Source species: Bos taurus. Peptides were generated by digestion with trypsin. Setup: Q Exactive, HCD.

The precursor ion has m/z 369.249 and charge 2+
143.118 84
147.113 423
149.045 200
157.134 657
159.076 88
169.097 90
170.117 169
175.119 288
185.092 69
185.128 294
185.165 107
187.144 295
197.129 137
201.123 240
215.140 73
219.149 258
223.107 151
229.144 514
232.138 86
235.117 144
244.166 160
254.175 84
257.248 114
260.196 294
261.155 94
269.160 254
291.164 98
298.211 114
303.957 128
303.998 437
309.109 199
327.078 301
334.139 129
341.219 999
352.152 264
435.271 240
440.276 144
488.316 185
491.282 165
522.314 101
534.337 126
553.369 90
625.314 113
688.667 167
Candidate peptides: {"ALLVPPK": 0.90}
Mods: none | Calculated mass: 736.4847 Da | Backbone bonds with an ion: 5 of 6 | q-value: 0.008 | From protein: SH3 and PX domain-containing protein 2B (SH3PXD2B, A0A3Q1LVH9) | Protein's organism: Bos taurus | Measured neutral mass: 736.483 Da | Stretches of unproven order: A1-L2
Fragment assignments: 147.113 = y_1, 157.134 = a_2, 185.128 = b_2, 244.166 = y_2, 298.211 = b_3, 341.219 = y_3, 553.369 = y_5